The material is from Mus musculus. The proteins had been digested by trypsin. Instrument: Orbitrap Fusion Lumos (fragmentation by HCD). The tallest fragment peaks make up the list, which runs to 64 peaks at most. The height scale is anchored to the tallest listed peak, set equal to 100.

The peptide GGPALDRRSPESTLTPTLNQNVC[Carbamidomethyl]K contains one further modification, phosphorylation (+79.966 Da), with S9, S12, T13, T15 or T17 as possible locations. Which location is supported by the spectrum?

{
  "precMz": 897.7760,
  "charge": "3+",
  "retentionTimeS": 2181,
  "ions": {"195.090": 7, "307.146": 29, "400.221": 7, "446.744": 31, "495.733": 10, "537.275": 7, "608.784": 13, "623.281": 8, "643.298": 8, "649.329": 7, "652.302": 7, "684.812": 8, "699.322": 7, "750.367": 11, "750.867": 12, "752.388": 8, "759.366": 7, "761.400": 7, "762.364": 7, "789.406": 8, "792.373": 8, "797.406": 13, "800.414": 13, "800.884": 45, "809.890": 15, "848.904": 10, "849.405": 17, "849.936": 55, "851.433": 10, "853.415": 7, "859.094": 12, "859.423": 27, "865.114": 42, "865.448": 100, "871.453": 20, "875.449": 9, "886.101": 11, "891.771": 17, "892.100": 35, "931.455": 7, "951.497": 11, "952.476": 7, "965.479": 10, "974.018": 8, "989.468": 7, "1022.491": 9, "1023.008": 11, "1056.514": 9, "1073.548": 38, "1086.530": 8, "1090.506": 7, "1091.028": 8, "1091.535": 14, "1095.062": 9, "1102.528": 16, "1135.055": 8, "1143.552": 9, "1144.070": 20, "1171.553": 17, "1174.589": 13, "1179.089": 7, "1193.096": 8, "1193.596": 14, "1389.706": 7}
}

The modification is on S9: GGPALDRRS[Phospho]PESTLTPTLNQNVC[Carbamidomethyl]K. Supporting ion data: b9++ at 495.733, b11++ at 608.784 and y15++ at 851.433. Fit: S9, not S12. Supporting ion data: b9++ at 495.733, b11++ at 608.784 and y15++ at 851.433. Fit: S9, not T13. A modification at S9 accounts for b11++ at 608.784, y15++ at 851.433 and y10+ at 1174.589, whereas one at T15 does not.

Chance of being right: 0.99
Marked peaks: [(307.146, "y2+"), (446.744, "b9-H3PO4++"), (495.733, "b9++"), (537.275, "y9++"), (608.784, "b11++"), (643.298, "b12-H2O++"), (652.302, "b12++"), (750.367, "b14-H2O++"), (750.867, "b14-H2O++ 13C"), (759.366, "b14++"), (762.364, "y6+"), (800.884, "b15-H2O++"), (809.890, "b15++"), (849.405, "b16-H2O++"), (851.433, "y15++"), (865.114, "p-H3PO4+++"), (865.448, "p-H3PO4+++ 13C"), (875.449, "y7+"), (891.771, "p-H2O+++"), (892.100, "p-NH3+++"), (965.479, "b18++"), (1022.491, "b19++"), (1056.514, "y9-NH3+"), (1073.548, "y9+"), (1086.530, "b20++"), (1091.028, "y18++"), (1091.535, "y18++ 13C"), (1135.055, "b21-NH3++"), (1143.552, "b21++"), (1174.589, "y10+"), (1193.096, "b22++"), (1193.596, "b22++ 13C")]